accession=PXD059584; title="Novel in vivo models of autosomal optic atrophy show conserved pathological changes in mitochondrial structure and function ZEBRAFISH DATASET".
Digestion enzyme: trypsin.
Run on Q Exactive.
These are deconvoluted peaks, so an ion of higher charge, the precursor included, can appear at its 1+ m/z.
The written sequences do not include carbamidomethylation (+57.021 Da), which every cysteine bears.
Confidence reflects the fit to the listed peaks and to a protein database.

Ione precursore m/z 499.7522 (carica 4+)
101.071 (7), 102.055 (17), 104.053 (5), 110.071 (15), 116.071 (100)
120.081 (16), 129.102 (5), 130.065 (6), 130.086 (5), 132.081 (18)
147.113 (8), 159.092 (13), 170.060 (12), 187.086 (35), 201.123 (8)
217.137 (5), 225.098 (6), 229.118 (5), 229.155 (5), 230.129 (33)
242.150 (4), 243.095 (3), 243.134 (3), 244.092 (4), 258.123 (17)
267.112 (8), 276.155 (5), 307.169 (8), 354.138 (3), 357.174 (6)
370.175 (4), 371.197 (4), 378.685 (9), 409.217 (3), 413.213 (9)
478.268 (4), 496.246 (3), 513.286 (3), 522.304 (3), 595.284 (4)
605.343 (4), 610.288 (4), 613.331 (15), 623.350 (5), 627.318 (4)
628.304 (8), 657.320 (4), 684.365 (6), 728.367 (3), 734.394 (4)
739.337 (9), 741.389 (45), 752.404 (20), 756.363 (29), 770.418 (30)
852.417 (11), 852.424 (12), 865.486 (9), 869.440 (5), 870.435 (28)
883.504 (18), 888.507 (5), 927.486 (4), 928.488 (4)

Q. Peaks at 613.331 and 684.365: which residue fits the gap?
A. With a residue mass of 71.037, alanine (A) matches the gap of 71.034.

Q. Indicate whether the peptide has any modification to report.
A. No, there is none to report.

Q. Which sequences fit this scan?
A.
* AWQDRINELEGALSHEK	secure, 99%

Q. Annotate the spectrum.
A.
101.071,imm Q
102.055,imm E
110.071,imm H
129.102,y1-H2O
130.086,y1-NH3
147.113,y1
159.092,imm W
230.129,a2
242.150,int GAL
258.123,b2
276.155,y2
307.169,y5++
354.138,int SHE
357.174,int INE
371.197,y7++
409.217,int ALSH
413.213,y3
613.331,y5
628.304,b10++
684.365,y6
741.389,y7
852.417,b15-NH3++
852.424,y8-H2O
870.435,y8

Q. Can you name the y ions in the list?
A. y1, y2, y3, y5, y6, y7 and y8.

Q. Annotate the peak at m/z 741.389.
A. Ion: y7. m/z: 741.389. Corresponds to the last 7 residues (GALSHEK), charge 1+.

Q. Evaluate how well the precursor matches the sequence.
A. Calc. m/z 499.7525, error -0.7 ppm.

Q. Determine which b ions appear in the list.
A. b2 and b10.